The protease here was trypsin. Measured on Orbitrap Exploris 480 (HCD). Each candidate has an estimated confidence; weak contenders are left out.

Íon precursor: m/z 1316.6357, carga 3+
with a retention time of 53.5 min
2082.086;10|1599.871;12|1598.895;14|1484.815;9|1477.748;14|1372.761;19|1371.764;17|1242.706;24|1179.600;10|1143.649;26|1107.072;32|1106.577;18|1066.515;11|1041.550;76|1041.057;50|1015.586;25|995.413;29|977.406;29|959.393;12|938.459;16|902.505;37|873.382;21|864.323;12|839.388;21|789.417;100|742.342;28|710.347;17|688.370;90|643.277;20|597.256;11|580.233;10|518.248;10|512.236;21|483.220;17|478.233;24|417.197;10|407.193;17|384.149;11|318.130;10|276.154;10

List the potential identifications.
TTDVTGCCTLPEGVEMVMPGDNVNLEVQLITPIAMEK
Certainty: confident

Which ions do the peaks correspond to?
y7 = 789.417, y6 = 688.370, y19++ isotope = 1041.550, y19++ = 1041.057, y8 = 902.505, y20++ isotope = 1107.072, b10-H2O = 977.406, b10 = 995.413, y10 = 1143.649, y9 = 1015.586, y11 = 1242.706, y4 = 478.233, internal PEGVE = 512.236, internal PEGVEM = 643.277, y12 isotope = 1372.761, y20++ = 1106.577, internal PGDNV = 483.220, y12 = 1371.764, y3 = 407.193, y14 = 1598.895, b9-H2O = 864.323, internal PGDN = 384.149, b3 = 318.130, b4 = 417.197, y2 = 276.154, b5 = 518.248, y13 = 1484.815